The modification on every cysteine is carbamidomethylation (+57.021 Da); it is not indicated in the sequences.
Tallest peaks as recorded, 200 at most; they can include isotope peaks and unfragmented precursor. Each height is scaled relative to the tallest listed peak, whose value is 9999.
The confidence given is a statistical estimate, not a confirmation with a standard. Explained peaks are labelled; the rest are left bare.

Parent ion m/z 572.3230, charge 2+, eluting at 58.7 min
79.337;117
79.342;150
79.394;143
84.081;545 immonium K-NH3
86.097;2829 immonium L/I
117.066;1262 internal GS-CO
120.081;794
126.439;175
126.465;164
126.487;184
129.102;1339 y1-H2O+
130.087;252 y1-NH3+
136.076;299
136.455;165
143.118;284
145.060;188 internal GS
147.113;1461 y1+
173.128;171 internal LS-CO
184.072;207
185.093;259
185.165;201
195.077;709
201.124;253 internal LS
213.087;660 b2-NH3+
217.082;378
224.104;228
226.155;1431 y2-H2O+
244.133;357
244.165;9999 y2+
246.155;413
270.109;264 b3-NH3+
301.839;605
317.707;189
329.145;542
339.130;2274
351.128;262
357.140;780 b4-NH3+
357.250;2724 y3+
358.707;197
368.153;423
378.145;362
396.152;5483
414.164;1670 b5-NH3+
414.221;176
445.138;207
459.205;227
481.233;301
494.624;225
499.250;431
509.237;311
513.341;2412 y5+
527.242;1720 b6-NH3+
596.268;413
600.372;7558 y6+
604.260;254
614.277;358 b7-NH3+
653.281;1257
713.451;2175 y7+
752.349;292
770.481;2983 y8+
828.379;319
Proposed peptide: QTGSGLSGVLPK
Reliability: very strong, 99%
Error: +1.7 ppm; Bonds covered: 7 of 11; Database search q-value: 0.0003; Source protein: Uncharacterized protein (SMACR_04724, A0A8S8ZL00); Position in protein: 99-110; Residues the ladder does not order: Q1-S4, G8-V9

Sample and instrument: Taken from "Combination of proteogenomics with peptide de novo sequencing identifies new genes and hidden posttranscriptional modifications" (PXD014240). This one is from Sordaria macrospora. Experimental condition: strain: R19027 (wild type); genotype: wild type; genome: PRJNA391581; material: mycelium; time: 7 days; medium: BMM liquid medium; method: trypsin digestion, pH 8. Proteolytic enzyme: trypsin.